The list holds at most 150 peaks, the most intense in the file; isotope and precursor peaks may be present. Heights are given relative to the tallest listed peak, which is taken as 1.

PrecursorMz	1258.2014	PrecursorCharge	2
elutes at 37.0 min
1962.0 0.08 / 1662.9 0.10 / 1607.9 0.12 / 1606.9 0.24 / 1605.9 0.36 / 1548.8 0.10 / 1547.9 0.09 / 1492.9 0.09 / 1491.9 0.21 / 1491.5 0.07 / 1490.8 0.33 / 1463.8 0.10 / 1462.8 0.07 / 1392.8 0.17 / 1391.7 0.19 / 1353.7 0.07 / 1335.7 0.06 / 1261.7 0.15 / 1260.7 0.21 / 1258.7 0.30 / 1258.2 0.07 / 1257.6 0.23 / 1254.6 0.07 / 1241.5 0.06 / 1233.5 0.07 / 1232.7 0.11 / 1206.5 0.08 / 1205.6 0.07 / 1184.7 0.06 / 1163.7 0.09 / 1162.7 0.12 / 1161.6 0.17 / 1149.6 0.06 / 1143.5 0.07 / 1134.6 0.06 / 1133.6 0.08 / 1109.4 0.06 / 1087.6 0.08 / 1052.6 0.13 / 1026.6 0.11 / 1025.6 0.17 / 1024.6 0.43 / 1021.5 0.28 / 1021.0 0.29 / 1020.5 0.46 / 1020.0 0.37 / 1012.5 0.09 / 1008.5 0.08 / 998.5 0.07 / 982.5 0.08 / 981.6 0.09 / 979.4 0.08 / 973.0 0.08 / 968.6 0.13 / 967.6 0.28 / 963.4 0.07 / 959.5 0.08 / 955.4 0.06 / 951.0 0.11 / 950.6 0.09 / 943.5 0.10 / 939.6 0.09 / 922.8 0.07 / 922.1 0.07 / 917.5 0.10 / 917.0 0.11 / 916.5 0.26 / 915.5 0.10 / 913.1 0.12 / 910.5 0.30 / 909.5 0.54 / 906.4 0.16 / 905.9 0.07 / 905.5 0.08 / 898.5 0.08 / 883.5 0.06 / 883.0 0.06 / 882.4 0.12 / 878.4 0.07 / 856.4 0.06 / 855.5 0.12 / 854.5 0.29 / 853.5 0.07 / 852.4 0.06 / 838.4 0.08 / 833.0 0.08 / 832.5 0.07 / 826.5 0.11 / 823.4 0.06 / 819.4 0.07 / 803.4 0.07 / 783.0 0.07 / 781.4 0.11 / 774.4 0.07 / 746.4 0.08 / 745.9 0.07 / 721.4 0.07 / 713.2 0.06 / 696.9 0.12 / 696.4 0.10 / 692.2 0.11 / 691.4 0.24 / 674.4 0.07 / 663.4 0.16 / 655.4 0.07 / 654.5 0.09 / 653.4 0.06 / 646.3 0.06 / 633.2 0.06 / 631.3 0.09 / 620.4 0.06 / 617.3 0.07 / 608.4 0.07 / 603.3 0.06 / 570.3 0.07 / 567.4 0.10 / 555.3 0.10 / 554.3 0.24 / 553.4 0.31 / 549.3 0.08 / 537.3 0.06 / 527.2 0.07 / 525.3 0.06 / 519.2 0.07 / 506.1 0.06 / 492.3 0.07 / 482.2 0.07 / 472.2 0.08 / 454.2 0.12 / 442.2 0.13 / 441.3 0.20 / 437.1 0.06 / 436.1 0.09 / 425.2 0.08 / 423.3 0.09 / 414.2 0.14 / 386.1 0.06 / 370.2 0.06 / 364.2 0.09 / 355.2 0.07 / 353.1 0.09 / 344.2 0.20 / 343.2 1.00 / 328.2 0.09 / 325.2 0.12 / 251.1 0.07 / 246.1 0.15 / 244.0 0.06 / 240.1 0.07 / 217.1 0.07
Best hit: AQKLLHYLGHVMVN[+0.9840]GPTTPIPVK selected as M+1 90%
Formula: C116H188N30O30S
Share of listed intensity explained: 45%
Protein match: Pyruvate carboxylase, mitochondrial (PC, P11498)
Residues: 497-519
Protein's organism: Homo sapiens
Residues whose order the peaks leave open: A1-K3, V13-N14, P16-T17, P19-I20, V22-K23
Fragment matches:
mz,ion
246.1,y2+
325.2,y3-H2O+
328.2,b3+
343.2,y3+
423.3,b4-H2O+
441.3,b4+
537.3,b5-NH3+
553.4,y5+
554.3,b5+
555.3,b5+ M+1
654.5,y6+
663.4,a6+
674.4,b6-NH3+
691.4,b6+
692.2,b6+ M+1
696.4,b12++
774.4,y15++
826.5,a7+
852.4,y8+
854.5,b7+
855.5,b7+ M+1
909.5,y9+
910.5,y9+ M+1
939.6,a8+
950.6,b8-NH3+
967.6,b8+
968.6,b8+ M+1
1024.6,y10+ or b9+
1133.6,a10+
1161.6,b10+
1162.7,b10+ M+1
1232.7,a11+
1254.6,y12+
1260.7,b11+
1261.7,b11+ M+1
1335.7,y13-H2O+
1353.7,y13+
1391.7,b12+
1392.8,b12+ M+1
1462.8,a13+
1490.8,y14+
1547.9,y15+
1548.8,y15+ M+1
1605.9,b14+
1606.9,b14+ M+1
1662.9,b15+
1962.0,b18+

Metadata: Source species: Homo sapiens. Sample details: strain: HEK293A; material: cells; genotype: co-transfected NTD-RRP1B and CTD-PP1g split TurboID; treatment: biotin labeling; time: 4 h biotin labeling; extract: streptavidin affinity purification, on-bead digestion. The protease used was trypsin. Acquired on LTQ Orbitrap with HCD. MS2 resolution: low (0.5 m/z tolerance).